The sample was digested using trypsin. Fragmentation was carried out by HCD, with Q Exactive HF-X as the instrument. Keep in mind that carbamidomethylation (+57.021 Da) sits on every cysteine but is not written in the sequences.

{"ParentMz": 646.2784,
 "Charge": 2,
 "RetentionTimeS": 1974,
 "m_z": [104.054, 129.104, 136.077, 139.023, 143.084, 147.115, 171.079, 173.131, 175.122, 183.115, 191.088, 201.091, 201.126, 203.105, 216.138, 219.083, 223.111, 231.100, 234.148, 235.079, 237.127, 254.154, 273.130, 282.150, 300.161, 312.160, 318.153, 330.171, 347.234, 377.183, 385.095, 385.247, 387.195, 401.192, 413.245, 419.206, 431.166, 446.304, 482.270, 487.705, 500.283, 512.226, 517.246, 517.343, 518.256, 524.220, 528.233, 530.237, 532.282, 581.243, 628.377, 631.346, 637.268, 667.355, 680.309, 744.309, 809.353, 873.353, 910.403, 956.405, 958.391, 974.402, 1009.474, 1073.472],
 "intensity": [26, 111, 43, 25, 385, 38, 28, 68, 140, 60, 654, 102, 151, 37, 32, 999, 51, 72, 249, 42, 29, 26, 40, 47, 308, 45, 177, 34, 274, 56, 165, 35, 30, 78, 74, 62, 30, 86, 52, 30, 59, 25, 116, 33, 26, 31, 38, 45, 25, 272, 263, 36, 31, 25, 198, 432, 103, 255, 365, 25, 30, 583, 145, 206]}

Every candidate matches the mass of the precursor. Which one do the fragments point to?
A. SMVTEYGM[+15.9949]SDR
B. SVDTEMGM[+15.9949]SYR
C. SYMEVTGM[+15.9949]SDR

SMVTEYGM[+15.9949]SDR (A). The number of matched b and y ions is 11 for A, 1 for B and 5 for C.

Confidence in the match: almost certain
Fragment matches: 104.054 -> Imm-M, 136.077 -> Imm-Y, 173.131 -> internal VT-CO, 175.122 -> y1, 183.115 -> internal VT-H2O, 191.088 -> a2, 201.126 -> internal VT, 203.105 -> internal TE-CO, 219.083 -> b2, 231.100 -> internal TE, 235.079 -> internal M[+15.9949]S, 312.160 -> internal VTE-H2O, 318.153 -> b3, 330.171 -> internal VTE, 377.183 -> y3, 401.192 -> b4-H2O, 419.206 -> b4, 487.705 -> y8²⁺, 517.246 -> y5-CH4SO, 524.220 -> y4, 528.233 -> y9-H2O²⁺, 530.237 -> b5-H2O, 581.243 -> y5, 637.268 -> prec-H2O²⁺, 680.309 -> y6-CH4SO, 744.309 -> y6, 809.353 -> y7-CH4SO, 873.353 -> y7, 910.403 -> y8-CH4SO, 974.402 -> y8, 1009.474 -> y9-CH4SO, 1073.472 -> y9